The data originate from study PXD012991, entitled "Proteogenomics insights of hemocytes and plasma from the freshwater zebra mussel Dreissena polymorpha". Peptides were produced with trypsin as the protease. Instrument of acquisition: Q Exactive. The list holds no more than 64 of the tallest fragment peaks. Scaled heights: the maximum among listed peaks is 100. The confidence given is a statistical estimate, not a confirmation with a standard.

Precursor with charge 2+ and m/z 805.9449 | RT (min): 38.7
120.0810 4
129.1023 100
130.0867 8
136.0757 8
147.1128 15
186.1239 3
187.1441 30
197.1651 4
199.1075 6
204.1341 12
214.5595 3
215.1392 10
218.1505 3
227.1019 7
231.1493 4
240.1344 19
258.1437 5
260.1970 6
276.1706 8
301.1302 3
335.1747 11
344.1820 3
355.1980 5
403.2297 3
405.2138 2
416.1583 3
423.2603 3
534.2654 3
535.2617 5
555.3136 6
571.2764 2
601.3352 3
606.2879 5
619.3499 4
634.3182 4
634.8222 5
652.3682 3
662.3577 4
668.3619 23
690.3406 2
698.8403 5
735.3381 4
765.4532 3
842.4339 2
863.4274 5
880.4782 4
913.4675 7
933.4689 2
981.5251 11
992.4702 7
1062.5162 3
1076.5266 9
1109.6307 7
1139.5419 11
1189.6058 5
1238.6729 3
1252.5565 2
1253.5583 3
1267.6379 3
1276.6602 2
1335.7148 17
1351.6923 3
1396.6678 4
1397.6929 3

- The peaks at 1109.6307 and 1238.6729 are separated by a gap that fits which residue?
  The spacing comes out at 129.0422. That corresponds to glutamate (E), residue mass 129.0426.

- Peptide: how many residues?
  It contains 14 residues.

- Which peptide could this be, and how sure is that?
  FKPEKTDLSAAYIK - very high, 99%

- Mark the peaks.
  120.0810	immonium F
129.1023	y1-H2O
130.0867	y1-NH3
136.0757	immonium Y
147.1128	y1
260.1970	y2
276.1706	b2
355.1980	internal-KPE
423.2603	y3
555.3136	y10++
571.2764	internal-PEKTD
652.3682	y6
668.3619	y12++
765.4532	y7
880.4782	y8
981.5251	y9
1109.6307	y10
1238.6729	y11
1335.7148	y12
1351.6923	b12